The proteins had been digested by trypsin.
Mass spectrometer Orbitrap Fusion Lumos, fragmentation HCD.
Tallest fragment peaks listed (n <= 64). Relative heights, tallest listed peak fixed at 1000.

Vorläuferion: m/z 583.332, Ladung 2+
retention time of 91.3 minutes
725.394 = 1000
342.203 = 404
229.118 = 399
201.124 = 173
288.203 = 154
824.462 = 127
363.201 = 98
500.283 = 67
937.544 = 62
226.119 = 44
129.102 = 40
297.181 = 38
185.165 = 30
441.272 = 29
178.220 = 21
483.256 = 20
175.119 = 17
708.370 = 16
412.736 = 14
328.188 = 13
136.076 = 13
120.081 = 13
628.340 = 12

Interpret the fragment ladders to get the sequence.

Precursor (2+) at m/z 583.332: neutral mass 1164.649 Da.

The y-ion series, read from the C-terminus, with a start of 19.018 (water plus a proton):
y1 175.119: +156.101 = R
y2 288.203: +113.084 = L/I
y4 500.283: +212.080 = a gap consistent with D + P
y5 628.340: +128.057 = Q
y6 725.394: +97.054 = P
y7 824.462: +99.068 = V
y8 937.544: +113.082 = L/I
From the last y ion up to MH+: 228.11 = a gap consistent with D + L/I, or E + V, or M + P

Take a proton (1.007) as the start and read the b series from the N-terminus:
b2 229.118: +228.111 = a gap consistent with D + L/I, or E + V, or M + P
b3 342.203: +113.085 = L/I
b4 441.272: +99.069 = V

That gives [228.111 Da]LVPQ[212.080 Da]LR; these steps do not settle the rest. Leu and Ile weigh the same, so both are written L.

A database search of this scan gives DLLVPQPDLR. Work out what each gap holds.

- DL: calculated 228.111, observed 228.111
- PD: calculated 212.080, observed 212.080
Its calculated mass is 1164.650 Da, and the precursor gives 1164.649.

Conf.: 99%
Peak assignments: y1 175.119 | a2 201.124 | internal PQ 226.119 | b2 229.118 | y2 288.203 | b3 342.203 | y6^2 363.201 | y7^2 412.736 | b4 441.272 | y4-NH3 483.256 | y4 500.283 | y5 628.340 | y6-NH3 708.370 | y6 725.394 | y7 824.462 | y8 937.544